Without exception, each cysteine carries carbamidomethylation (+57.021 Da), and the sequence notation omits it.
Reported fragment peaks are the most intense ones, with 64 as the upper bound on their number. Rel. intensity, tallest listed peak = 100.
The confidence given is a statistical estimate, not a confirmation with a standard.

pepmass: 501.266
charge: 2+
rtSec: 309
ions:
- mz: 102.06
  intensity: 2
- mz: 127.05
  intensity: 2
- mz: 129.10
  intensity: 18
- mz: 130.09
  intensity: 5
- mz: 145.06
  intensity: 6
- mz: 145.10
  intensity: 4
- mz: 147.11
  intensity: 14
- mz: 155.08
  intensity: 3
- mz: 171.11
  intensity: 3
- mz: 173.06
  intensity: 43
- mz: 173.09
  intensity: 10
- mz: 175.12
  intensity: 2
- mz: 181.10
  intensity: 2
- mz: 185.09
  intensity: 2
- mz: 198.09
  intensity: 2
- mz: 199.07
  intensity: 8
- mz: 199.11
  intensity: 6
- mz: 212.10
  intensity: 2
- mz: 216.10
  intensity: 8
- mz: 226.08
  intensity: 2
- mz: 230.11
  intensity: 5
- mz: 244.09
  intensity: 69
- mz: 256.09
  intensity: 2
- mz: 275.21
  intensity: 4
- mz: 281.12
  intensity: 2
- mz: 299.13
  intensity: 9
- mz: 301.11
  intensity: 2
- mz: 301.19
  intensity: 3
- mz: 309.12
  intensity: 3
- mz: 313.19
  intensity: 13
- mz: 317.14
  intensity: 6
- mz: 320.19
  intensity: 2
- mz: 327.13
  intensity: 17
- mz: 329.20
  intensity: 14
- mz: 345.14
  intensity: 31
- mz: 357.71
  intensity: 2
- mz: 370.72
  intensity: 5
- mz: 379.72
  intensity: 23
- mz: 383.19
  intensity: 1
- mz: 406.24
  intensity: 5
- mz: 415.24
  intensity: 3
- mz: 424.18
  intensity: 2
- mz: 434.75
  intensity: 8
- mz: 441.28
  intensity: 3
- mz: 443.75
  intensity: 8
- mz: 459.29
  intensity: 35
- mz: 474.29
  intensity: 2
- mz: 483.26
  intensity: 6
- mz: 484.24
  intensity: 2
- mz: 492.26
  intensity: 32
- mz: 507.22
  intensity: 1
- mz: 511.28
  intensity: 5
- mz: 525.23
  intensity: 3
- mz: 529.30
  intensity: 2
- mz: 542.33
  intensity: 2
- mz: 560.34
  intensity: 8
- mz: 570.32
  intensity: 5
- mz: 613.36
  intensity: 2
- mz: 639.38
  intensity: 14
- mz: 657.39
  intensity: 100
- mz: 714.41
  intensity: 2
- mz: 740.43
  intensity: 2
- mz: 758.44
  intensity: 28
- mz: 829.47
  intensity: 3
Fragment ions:
y6	657.39
b3	244.09
b2	173.06
y4	459.29
precursor-H2O 2+	492.26
b4	345.14
y7	758.44
y7 2+	379.72
y1-H2O	129.10
b4-H2O	327.13
y6-H2O	639.38
y6 2+	329.20
y1	147.11
internal PSK	313.19
internal AT	173.09
y5	560.34
y9-H2O 2+	434.75
y9 2+	443.75
a3	216.10
a4	317.14
internal TP	199.11
a2	145.06
y7-H2O 2+	370.72
y8-H2O 2+	406.24
internal PTPSK	511.28
y1-NH3	130.09
internal GAT	230.11
internal AT-CO	145.10
y2	275.21
internal TP-CO	171.11
y8	829.47
y4-H2O	441.28
internal AT-H2O	155.08
b6-H2O	525.23
y8 2+	415.24
y7-H2O	740.43
internal PS	185.09
b3-H2O	226.08
y6-H2O 2+	320.19
y5-H2O	542.33
b5-H2O	424.18
internal TP-H2O	181.10
internal GAT-H2O	212.10
internal PTPS	383.19
Candidates, best first:
* DGATPTPSKK: near certain
Modifications: none; Backbone bonds with an ion: 8 of 9; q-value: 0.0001; From protein: MalT-like TPR region domain-containing protein (AXG93_4295s1260, A0A176WC15); Location: 111-120; Measured neutral mass: 1000.517 Da; Order not fixed by the main ion series: P7-S8

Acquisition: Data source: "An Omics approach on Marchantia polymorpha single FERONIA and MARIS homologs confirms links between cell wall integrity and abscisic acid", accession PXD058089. Sample from Marchantia polymorpha. Recorded for this sample: run type: fraction series; material: thallus with rhizoids; pooled conditions: Tak-1, Tak-2, Mpfer-1, Mpmri-1; extract: strong cation exchange fractionation; fraction: SCX fraction 5. The peptides result from digestion with trypsin. Spectra were recorded on Q Exactive Plus using HCD fragmentation.